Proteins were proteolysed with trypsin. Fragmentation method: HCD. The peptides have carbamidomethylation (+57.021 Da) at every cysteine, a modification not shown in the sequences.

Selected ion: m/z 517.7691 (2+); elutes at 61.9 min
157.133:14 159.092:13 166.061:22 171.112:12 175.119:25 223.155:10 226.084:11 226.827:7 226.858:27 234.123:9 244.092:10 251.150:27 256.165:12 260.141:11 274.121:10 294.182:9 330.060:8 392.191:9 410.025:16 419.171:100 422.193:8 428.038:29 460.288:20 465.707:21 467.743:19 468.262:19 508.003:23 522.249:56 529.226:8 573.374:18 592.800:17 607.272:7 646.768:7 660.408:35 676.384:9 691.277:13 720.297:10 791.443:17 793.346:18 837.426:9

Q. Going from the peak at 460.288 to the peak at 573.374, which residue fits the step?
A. The residue matching the gap of 113.086 is leucine or isoleucine (L/I), residue mass 113.084.

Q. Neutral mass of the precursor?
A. That works out to 1033.524 Da: (m/z − 1.00728) × 2.

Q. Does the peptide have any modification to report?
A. No, none to report.

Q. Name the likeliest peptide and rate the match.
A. ENMSLTALR
Estimated confidence: near certain
Not ruled out: none in contention

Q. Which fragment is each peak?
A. y6 660.408, y1 175.119, y4 460.288, y5 573.374, y7 791.443, b2-H2O 226.084, b2 244.092

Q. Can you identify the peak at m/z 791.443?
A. Peak at m/z 791.443, assigned y7: the last 7 residues (MSLTALR), charge 1+.

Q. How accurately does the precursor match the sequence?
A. m/z calculated: 517.7686. Resulting error: +1.0 ppm.

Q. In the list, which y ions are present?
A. y1, y4, y5, y6 and y7.